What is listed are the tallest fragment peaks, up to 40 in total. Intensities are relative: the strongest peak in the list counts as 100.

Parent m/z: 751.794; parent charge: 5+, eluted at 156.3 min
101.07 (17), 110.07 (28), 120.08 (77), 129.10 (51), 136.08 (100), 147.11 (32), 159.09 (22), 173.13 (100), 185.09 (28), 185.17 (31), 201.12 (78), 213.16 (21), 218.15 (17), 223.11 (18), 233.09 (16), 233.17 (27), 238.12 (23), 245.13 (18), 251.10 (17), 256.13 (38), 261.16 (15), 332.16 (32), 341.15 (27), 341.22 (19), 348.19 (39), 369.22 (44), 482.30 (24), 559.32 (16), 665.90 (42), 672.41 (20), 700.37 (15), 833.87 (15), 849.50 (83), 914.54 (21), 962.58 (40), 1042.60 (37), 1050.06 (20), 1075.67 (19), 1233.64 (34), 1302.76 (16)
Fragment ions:
| m/z | ion |
|---|---|
| 147.11 | y1 +K |
| 1233.64 | y10 |
| 1050.06 | y18^2+ |
| 700.37 | y18^3+ |
| 251.10 | b2 +YS |
| 129.10 | y1-H2O |
| 233.09 | b2-H2O |
| 332.16 | b3-H2O |
| 223.11 | a2 |
| 341.15 | internal PQD |
| 101.07 | immonium Q |
| 110.07 | immonium H |
| 120.08 | immonium F |
| 136.08 | immonium Y |
Leading candidate: YSVLSLIDGAHGIGC[+57.0215]IPQDLGNLKPDFYVTNLHK - weak, 60%

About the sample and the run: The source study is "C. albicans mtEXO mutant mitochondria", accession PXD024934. The sample is from Candida albicans. Experimental condition: material: isolated mitochondria; extract: FASP trypsin digest. Proteins were proteolysed with trypsin. Recorded with HCD fragmentation (instrument: LTQ Orbitrap Elite).